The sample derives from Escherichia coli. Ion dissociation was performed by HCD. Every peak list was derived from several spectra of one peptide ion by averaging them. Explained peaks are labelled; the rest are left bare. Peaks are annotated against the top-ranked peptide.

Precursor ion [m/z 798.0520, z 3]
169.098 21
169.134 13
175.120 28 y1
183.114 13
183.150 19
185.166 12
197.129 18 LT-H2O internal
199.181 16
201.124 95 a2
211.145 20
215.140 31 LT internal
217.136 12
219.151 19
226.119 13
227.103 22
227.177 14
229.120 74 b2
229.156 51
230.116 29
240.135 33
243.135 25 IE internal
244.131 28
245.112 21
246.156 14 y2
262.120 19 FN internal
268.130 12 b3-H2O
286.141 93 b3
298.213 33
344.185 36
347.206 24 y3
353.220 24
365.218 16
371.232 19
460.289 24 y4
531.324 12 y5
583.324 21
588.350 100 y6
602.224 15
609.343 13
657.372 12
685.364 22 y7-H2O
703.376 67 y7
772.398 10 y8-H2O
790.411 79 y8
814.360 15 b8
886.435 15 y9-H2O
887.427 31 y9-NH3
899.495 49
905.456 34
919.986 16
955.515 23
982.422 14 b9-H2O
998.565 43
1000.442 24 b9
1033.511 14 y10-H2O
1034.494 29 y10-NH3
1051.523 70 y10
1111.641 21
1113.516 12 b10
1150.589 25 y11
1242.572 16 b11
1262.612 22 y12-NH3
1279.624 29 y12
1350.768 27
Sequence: DLGIADNDWIEVFNSN[Deamidated]GALTAR
Confidence in the match: 99%
PTMs: deamidation on N16
Molecular formula: C104H158N28O37
Calculated mass: 2391.1343 Da
Source protein: Respiratory nitrate reductase 1 alpha chain (narG, P09152)
Protein's organism: Escherichia coli
Order not shown by the fragments: D1-L2, I4-D8, F13-N14